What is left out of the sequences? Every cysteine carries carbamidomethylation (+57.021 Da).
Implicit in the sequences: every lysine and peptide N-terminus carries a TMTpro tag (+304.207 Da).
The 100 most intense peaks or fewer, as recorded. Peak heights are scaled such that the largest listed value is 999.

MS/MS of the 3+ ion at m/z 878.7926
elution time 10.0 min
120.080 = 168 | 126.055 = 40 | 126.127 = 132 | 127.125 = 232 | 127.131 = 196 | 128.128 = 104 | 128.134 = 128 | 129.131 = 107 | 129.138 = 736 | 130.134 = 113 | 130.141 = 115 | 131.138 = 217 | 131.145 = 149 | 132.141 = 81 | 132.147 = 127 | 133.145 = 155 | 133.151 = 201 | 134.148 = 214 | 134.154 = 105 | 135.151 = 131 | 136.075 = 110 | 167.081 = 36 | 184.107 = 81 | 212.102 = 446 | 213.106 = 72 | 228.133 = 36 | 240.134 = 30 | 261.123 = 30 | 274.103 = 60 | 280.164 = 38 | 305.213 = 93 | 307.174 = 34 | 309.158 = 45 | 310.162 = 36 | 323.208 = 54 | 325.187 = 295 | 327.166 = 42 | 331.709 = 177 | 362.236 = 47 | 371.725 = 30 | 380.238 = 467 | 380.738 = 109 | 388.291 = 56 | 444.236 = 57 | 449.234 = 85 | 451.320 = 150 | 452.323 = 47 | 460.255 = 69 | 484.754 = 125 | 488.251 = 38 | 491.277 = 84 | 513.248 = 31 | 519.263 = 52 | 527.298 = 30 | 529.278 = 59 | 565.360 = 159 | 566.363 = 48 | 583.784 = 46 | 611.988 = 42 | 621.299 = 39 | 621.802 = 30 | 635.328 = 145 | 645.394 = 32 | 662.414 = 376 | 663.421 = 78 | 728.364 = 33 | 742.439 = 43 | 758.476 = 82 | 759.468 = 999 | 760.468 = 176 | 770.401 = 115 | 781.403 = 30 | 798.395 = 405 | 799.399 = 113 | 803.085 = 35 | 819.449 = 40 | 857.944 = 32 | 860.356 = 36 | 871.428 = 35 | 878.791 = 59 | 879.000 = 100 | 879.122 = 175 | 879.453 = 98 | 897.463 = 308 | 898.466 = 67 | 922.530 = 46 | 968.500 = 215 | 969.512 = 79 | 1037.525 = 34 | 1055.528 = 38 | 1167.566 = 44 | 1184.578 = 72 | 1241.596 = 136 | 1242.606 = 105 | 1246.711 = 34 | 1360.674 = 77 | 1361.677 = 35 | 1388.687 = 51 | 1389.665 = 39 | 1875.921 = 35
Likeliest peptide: GESGYVASEGFPNLYPPNK (0.99)
PTMs: only the fixed ones
Molecular formula: C108[13C]14H182N24[15N]4O36
Precursor error: -2.4 ppm
Bonds covered: 15 of 18
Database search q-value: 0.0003
Assignments: 759.468 y4, 129.138 reporter ion, 380.238 y4 2+, 212.102 internal-PN, 798.395 b5, 662.414 y3, 897.463 b6, 325.187 internal-PNL, 127.125 reporter ion, 131.138 reporter ion, 968.500 b7, 134.148 reporter ion, 133.151 reporter ion, 127.131 reporter ion, 331.709 y3 2+, 760.468 y4 isotope, 879.122 precursor 3+ isotope, 120.080 Imm-F, 565.360 y2, 133.145 reporter ion, 451.320 y1, 131.145 reporter ion, 635.328 b4, 1241.596 b10, 126.127 reporter ion, 135.151 reporter ion, 128.134 reporter ion, 132.147 reporter ion, 770.401 a5, 130.141 reporter ion, 799.399 b5 isotope, 130.134 reporter ion, 136.075 Imm-Y, 380.738 y4 2+ isotope, 129.131 reporter ion, 1242.606 b10 isotope, 134.154 reporter ion, 128.128 reporter ion, 879.453 precursor 3+ 2nd isotope, 305.213 cleaved tag, 491.277 b2, 184.107 internal-PN-CO, 132.141 reporter ion, 663.421 y3 isotope, 1184.578 b9, 213.106 internal-PN isotope, 898.466 b6 isotope, 274.103 internal-ESG, 878.791 precursor 3+, 566.363 y2 isotope, 362.236 b1, 452.323 y1 isotope, 922.530 y5, 309.158 internal-PPN, 742.439 y4-NH3, 488.251 internal-PNLY, 1055.528 b8, 228.133 internal-NL, 1875.921 b15, 1246.711 y8, 1037.525 b8-H2O, 645.394 y3-NH3, 261.123 internal-YP, 371.725 y4-NH3 2+

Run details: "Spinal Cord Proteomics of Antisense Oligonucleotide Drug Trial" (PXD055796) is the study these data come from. Origin (species): Homo sapiens. Enzymatic digestion was performed using trypsin. How were the spectra acquired? On Orbitrap Astral, using HCD.